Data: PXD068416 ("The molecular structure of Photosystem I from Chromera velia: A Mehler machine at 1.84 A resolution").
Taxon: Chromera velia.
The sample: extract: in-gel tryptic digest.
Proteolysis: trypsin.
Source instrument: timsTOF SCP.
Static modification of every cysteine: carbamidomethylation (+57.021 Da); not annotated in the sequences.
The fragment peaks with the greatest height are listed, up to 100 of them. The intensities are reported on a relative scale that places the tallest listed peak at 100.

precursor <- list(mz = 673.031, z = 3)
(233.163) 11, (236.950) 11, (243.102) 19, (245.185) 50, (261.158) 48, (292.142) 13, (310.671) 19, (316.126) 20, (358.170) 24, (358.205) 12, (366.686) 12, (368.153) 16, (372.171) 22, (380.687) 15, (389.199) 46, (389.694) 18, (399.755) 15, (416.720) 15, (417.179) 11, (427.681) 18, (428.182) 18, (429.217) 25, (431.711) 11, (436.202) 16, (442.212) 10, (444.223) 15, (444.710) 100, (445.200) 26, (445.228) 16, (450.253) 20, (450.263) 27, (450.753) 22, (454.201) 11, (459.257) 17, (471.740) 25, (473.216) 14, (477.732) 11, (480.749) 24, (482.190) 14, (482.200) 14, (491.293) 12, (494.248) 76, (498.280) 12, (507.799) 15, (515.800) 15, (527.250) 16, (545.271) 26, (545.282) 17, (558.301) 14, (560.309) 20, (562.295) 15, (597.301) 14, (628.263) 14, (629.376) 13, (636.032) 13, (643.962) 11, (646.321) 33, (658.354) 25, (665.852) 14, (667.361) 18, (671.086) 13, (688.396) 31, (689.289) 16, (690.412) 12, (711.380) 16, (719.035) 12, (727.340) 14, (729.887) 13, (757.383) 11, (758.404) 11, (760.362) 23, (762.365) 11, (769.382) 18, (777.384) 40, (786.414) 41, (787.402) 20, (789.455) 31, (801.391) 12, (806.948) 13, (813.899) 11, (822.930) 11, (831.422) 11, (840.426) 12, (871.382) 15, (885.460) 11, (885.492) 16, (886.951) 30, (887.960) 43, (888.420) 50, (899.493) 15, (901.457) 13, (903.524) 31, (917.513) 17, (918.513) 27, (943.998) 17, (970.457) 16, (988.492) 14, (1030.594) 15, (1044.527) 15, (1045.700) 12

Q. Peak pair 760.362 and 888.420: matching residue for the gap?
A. The residue mass of glutamine (Q) is 128.059, which matches the gap of 128.058.

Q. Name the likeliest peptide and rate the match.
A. FLEQQNQVLQTKWELL, 99%

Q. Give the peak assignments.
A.
y2	245.185
b7	888.420
b2	261.158
b5	646.321
y5	688.396
y6	789.455
b14^2	886.951
internal TKWE	545.271
b6	760.362
y7-NH3^2	450.753
y7-H2O^2	450.253
y4	560.309
p-NH3^3	667.361
y7^2	459.257
y7	917.513
b8-NH3	970.457
y8^2	515.800
b7-NH3	871.382
y7-H2O	899.493
internal KWE	444.223
y8	1030.594
y10^2	629.376
a2	233.163

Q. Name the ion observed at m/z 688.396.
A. Assignment for m/z 688.396: y5, i.e. the last 5 residues (KWELL), charge 1+.

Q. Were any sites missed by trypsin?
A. The sequence shows 1: after K12.

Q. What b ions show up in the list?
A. b2, b5, b6, b7 and b14.